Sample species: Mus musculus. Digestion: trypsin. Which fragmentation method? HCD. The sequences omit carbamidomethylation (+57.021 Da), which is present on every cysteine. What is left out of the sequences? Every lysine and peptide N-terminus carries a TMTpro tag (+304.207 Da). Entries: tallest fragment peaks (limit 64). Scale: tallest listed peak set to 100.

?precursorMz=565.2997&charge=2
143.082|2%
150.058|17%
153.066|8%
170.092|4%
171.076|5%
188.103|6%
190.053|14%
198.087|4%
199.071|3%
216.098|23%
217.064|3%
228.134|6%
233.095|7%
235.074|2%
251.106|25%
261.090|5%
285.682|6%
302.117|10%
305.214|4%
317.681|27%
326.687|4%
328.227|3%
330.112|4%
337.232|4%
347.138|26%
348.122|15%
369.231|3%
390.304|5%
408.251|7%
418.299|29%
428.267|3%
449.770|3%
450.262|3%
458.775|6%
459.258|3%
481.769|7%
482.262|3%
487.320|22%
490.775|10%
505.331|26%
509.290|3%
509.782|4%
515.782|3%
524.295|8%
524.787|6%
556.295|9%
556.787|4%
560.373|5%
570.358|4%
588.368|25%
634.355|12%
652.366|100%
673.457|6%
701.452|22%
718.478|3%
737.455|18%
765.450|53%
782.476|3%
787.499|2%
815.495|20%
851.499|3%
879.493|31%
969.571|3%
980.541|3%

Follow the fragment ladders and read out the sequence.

Precursor (2+) at m/z 565.2997: neutral mass 1128.585 Da.

For the b series, read from the N-terminus and start from a proton (1.007):
b1 418.299: +417.292 = L/I with the terminal +304.21
b2 505.331: +87.032 = S
b3 652.366: +147.035 = M(+15.99)
b4 765.450: +113.084 = L/I
b5 879.493: +114.043 = N
b6 980.541: +101.048 = T
The last b ion falls 131.04 short of MH+ minus water, which corresponds to M

Assigned peptide LSM[+15.9949]INTM, theoretical mass 1128.584 Da. Caveat: nothing in these steps tells L from I.

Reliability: 0.99
Labelled peaks: {"652.366": "b3", "765.450": "b4", "879.493": "b5", "418.299": "b1", "505.331": "b2", "347.138": "y3-H2O", "251.106": "y2", "588.368": "b3-CH4SO", "216.098": "int. NT", "701.452": "b4-CH4SO", "487.320": "b2-H2O", "815.495": "b5-CH4SO", "737.455": "a4", "150.058": "y1", "348.122": "y3-NH3", "634.355": "b3-H2O", "556.295": "precursor-H2O^2", "233.095": "y2-H2O", "228.134": "int. IN", "188.103": "int. NT-CO", "390.304": "a1", "198.087": "int. NT-H2O", "556.787": "precursor-NH3^2", "305.214": "intact tag", "851.499": "a5", "217.064": "int. SM[+15.9949]-H2O", "980.541": "b6", "235.074": "int. SM[+15.9949]"}